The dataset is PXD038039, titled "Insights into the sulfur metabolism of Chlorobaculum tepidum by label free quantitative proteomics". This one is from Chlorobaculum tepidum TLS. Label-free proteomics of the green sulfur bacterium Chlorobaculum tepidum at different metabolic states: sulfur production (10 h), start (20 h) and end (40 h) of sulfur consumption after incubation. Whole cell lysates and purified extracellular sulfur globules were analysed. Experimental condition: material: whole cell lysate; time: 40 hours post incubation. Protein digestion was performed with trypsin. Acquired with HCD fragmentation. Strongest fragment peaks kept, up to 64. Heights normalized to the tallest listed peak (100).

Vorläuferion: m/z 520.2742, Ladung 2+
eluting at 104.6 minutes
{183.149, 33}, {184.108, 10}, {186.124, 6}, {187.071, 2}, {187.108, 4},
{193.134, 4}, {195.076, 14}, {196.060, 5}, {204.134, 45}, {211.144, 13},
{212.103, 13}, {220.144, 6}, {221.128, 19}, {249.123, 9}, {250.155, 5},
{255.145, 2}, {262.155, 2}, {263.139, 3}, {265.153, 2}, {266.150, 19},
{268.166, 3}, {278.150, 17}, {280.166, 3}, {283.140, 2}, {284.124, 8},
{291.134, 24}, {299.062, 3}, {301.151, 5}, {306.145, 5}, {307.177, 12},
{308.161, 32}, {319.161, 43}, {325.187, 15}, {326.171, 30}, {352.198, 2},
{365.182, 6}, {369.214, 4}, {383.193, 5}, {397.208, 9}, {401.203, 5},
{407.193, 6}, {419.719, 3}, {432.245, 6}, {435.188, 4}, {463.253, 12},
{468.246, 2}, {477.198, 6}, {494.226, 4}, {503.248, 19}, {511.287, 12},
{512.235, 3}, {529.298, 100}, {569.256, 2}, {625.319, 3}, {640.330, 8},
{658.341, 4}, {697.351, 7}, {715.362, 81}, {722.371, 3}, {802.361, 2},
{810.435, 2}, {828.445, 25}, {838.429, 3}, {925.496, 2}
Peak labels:
* 183.149 = internal PL-CO
* 184.108 = a2
* 186.124 = y2-H2O
* 187.071 = internal GE
* 187.108 = y2-NH3
* 195.076 = b2-NH3
* 204.134 = y2
* 211.144 = internal PL
* 212.103 = b2
* 265.153 = y5++
* 268.166 = internal PLG
* 284.124 = internal GEP
* 301.151 = y3-H2O
* 307.177 = b3-H2O
* 308.161 = b3-NH3
* 319.161 = y3
* 325.187 = b3
* 326.171 = internal PID
* 365.182 = b4-NH3
* 383.193 = internal PIDG
* 397.208 = internal PLGE
* 432.245 = y4
* 463.253 = y9++
* 494.226 = b5-NH3
* 511.287 = y5-H2O
* 529.298 = y5
* 640.330 = y6-H2O
* 658.341 = y6
* 697.351 = y7-H2O
* 715.362 = y7
* 810.435 = y8-H2O
* 828.445 = y8
* 925.496 = y9
Peptide matches:
1. NPLGEPIDGK: very strong
Formula: C45H74N12O16
Calculated mass: 1038.5346 Da
Precursor mass error: -0.7 ppm
Intensity explained: 75%
Protein: ATP synthase subunit alpha (atpA, Q8KAW8)
Position in protein: 111-120
Neutral mass: 1038.534 Da
Specificity: one end was not made by the enzyme
Residues whose order the peaks leave open: G9-K10